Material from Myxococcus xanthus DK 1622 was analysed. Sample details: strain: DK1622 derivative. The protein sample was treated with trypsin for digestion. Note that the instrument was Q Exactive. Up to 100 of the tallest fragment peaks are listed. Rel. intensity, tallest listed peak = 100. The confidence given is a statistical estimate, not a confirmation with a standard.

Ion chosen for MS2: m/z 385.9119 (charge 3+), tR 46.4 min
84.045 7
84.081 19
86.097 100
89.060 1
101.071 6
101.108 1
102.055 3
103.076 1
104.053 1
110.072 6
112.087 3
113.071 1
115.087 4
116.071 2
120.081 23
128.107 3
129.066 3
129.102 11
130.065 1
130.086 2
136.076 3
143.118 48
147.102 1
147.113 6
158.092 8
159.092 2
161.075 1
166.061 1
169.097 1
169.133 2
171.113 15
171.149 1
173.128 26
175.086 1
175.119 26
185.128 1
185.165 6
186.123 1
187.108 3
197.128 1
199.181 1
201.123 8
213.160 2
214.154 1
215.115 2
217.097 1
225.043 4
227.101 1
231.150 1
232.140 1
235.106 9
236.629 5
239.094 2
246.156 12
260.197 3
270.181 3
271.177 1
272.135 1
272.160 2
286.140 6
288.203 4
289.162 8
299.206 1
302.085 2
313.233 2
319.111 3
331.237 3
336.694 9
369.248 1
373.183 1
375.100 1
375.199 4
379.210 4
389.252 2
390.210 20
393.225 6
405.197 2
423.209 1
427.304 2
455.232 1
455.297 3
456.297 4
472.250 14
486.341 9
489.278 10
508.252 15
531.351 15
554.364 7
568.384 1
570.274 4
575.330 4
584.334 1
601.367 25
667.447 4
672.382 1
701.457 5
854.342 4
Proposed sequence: GKGLVVLVTGGR
Chance of being right: 98%
Modified residues: none | Molecular formula: C51H94N16O14 | Monoisotopic mass: 1154.7135 Da | Mass error: +0.3 ppm | Explained intensity: 39% | Bonds covered: 8 of 11 | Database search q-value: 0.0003 | Source protein: Ferric siderophore ABC transporter periplasmic ferric siderophore-binding protein (MXAN_0687, Q1DEG8) | Position in protein: 173-184 | Protein's organism: Myxococcus xanthus
Fragment matches: 175.119: y1; 232.140: y2; 289.162: y3; 390.210: y4; 489.278: y5; 186.123: b2; 455.297: b5; 554.364: b6; 667.447: b7; 158.092: y1-NH3; 215.115: y2-NH3; 272.135: y3-NH3; 373.183: y4-NH3; 472.250: y5-NH3; 236.629: y5-NH3++; 169.097: b2-NH3; 113.071: b3-H2O++; 427.304: a5; 270.181: int GLV; 299.206: int KGL; 369.248: int GLVV; 84.081: immonium K-NH3; 86.097: immonium L/I; 101.108: immonium K; 112.087: immonium R-NH3